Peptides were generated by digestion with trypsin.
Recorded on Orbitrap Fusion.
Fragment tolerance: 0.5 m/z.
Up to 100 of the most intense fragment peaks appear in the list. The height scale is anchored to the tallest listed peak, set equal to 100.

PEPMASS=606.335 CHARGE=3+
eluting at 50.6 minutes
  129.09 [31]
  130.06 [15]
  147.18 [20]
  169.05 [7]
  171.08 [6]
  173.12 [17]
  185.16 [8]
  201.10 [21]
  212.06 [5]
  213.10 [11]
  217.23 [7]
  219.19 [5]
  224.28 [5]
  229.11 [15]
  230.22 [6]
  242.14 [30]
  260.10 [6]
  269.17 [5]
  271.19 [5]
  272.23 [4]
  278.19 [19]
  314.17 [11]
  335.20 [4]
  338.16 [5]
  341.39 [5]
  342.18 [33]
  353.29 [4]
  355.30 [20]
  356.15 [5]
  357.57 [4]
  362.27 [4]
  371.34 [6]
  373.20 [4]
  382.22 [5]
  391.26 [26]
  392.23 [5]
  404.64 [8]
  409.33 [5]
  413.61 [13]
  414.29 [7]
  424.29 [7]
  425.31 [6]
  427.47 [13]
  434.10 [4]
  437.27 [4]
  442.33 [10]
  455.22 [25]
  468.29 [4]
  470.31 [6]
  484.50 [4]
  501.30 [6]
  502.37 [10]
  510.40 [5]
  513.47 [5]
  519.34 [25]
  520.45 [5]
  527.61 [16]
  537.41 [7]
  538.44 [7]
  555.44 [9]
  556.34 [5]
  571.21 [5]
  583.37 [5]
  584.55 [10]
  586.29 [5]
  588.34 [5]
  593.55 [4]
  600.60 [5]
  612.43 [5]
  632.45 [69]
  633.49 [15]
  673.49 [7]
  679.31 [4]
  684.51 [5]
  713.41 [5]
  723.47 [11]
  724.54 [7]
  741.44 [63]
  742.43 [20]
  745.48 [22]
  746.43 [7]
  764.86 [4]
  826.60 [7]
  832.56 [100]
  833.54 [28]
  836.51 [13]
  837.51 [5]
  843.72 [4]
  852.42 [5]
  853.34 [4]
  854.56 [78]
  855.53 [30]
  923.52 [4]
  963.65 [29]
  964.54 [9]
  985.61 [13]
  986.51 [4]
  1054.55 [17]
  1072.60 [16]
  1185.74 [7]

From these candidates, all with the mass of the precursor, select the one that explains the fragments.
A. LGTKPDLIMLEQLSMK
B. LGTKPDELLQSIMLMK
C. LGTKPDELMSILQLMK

Answer: C (LGTKPDELMSILQLMK). b and y ions matched to peaks: 8 for A, 17 for B and 25 for C.

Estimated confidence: very high, 99%
Peak annotations: 147.18 (y1), 278.19 (y2), 391.26 (y3), 519.34 (y4), 632.45 (y5), 745.48 (y6), 832.56 (y7), 963.65 (y8), 171.08 (b2), 612.43 (b6), 741.44 (b7), 854.56 (b8), 985.61 (b9), 1072.60 (b10), 1185.74 (b11), 593.55 (b11++), 129.09 (y1-H2O), 501.30 (y4-H2O), 502.37 (y4-NH3), 723.47 (b7-H2O), 1054.55 (b10-H2O), 584.55 (b11-H2O++), 392.23 (y3 isotope), 520.45 (y4 isotope), 633.49 (y5 isotope), 724.54 (b7-H2O isotope), 742.43 (b7 isotope), 746.43 (y6 isotope), 833.54 (y7 isotope), 855.53 (b8 isotope), 964.54 (y8 isotope), 986.51 (b9 isotope)